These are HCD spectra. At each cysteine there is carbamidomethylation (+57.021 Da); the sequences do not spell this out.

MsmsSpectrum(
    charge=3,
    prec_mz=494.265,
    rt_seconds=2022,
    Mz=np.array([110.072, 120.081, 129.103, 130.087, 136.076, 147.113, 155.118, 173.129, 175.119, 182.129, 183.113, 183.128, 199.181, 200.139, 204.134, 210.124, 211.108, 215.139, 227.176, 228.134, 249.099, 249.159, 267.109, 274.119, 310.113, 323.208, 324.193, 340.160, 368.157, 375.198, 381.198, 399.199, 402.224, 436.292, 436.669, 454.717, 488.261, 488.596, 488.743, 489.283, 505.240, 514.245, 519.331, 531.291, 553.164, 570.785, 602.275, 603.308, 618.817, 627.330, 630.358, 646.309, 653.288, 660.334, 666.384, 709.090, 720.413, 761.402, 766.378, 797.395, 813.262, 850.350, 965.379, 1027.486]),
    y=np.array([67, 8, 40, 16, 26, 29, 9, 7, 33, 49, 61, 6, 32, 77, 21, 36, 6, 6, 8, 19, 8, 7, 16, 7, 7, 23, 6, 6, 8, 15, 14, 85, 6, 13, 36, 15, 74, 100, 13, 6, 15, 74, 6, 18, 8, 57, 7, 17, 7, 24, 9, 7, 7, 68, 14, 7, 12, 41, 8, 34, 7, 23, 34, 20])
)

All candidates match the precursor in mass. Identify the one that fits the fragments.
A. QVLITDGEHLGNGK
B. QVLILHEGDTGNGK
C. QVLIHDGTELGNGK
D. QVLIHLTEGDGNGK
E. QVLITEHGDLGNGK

QVLITEHGDLGNGK, labeled E.

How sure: 99%
Interpreted peaks: Imm-H = 110.072 | y(1)-18 = 129.103 | y(1)-17 = 130.087 | y(1) = 147.113 | int LI-28 = 199.181 | a(2) = 200.139 | y(2) = 204.134 | b(2)-18 = 210.124 | b(2)-17 = 211.108 | int IT = 215.139 | int LI = 227.176 | b(2) = 228.134 | int EH-18 = 249.099 | int EH = 267.109 | int HGD = 310.113 | b(3)-18 = 323.208 | b(3)-17 = 324.193 | int TEH = 368.157 | y(4) = 375.198 | y(8)^2 = 399.199 | b(7)-18^2 = 402.224 | b(4)-18 = 436.292 | y(9)-18^2 = 454.717 | precursor-18^3 = 488.261 | precursor-17^3 = 488.596 | b(9)-17^2 = 488.743 | y(10)-18^2 = 505.240 | y(10)^2 = 514.245 | y(11)^2 = 570.785 | y(6) = 603.308 | y(12)-17^2 = 618.817 | y(12)^2 = 627.330 | y(7) = 660.334 | b(6)-18 = 666.384 | y(8) = 797.395 | y(10) = 1027.486